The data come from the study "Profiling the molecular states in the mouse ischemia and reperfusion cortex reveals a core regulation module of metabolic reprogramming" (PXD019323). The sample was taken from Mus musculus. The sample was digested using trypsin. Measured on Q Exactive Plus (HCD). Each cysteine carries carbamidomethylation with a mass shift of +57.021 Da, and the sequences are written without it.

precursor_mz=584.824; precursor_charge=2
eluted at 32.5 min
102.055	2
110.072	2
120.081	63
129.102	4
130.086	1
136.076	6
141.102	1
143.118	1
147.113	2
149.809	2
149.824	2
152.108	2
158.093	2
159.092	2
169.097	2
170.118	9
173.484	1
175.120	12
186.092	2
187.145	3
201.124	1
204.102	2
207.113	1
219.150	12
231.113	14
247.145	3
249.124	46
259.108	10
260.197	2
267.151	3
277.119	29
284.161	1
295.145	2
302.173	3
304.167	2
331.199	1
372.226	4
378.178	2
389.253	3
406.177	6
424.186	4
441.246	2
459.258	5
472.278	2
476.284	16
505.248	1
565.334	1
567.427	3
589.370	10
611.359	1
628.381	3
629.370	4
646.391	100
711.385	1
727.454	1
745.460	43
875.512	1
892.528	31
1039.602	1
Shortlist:
1) EFFVGLSK(+86.04)R (0.90)
PTMs: hydroxyisobutyrylation on K8
Chemical formula: C55H85N13O15
Cleavages seen: 8 of 8
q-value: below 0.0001
Organism: Mus musculus
Precursor neutral mass: 1167.633 Da
Order not shown by the fragments: none
Interpreted peaks:
102.055	2 = a1+
110.072	2 = ?
120.081	63 = F immonium
129.102	4 = ?
130.086	1 = ?
136.076	6 = ?
141.102	1 = ?
143.118	1 = ?
147.113	2 = ?
149.809	2 = ?
149.824	2 = ?
152.108	2 = ?
158.093	2 = y1-NH3+
159.092	2 = ?
169.097	2 = ?
170.118	9 = ?
173.484	1 = ?
175.120	12 = y1+
186.092	2 = ?
187.145	3 = ?
201.124	1 = internal-LS
204.102	2 = ?
207.113	1 = ?
219.150	12 = internal-FV-CO
231.113	14 = ?
247.145	3 = internal-FV
249.124	46 = a2+
259.108	10 = b2-H2O+
260.197	2 = ?
267.151	3 = internal-FF-CO
277.119	29 = b2+
284.161	1 = internal-SK(+86.04)-H2O
295.145	2 = internal-FF
302.173	3 = internal-SK(+86.04)
304.167	2 = internal-FVG
331.199	1 = ?
372.226	4 = y2-NH3+
378.178	2 = ?
389.253	3 = y2+
406.177	6 = b3-H2O+
424.186	4 = b3+
441.246	2 = ?
459.258	5 = y3-NH3+
472.278	2 = internal-GLSK(+86.04)
476.284	16 = y3+
505.248	1 = b4-H2O+
565.334	1 = ?
567.427	3 = ?
589.370	10 = y4+
611.359	1 = ?
628.381	3 = y5-H2O+
629.370	4 = y5-NH3+
646.391	100 = y5+
711.385	1 = ?
727.454	1 = y6-H2O+
745.460	43 = y6+
875.512	1 = ?
892.528	31 = y7+
1039.602	1 = y8+